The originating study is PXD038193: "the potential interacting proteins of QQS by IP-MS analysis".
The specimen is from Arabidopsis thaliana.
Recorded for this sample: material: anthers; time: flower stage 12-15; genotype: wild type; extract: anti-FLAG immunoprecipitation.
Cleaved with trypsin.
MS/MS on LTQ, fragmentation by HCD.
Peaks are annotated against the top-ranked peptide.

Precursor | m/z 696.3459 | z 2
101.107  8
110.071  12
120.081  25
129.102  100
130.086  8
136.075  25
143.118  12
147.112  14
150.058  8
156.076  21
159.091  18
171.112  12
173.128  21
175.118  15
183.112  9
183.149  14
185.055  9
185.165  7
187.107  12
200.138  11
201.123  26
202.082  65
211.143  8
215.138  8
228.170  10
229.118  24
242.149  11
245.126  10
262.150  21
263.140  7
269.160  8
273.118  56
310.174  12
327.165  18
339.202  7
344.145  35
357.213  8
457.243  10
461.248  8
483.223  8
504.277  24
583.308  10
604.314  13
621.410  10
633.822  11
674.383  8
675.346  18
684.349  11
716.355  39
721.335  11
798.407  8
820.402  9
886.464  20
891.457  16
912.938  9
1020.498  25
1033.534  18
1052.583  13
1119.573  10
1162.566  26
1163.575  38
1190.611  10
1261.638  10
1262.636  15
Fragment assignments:
ion	m/z
K immonium	101.107
F immonium	120.081
y1-18	129.102
y1-17	130.086
Y immonium	136.075
y1	147.112
b2-17	185.055
b2	202.082
a3	245.126
b3	273.118
y2	310.174
y3	457.243
b5-18	483.223
y4	604.314
y7	891.457
y8	1020.498
y9	1119.573
y10	1190.611
Best candidate: SNAVESTVFFYK (prob. 0.99)
Formula: C65H94N14O20
Calculated mass: 1390.6769 Da
Error: +0.3 ppm
Matched intensity: 39%
Bond coverage: 8 of 11
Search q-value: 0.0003
Cleavage: one end was not made by the enzyme
Stretches of unproven order: S1-N2, S6-V8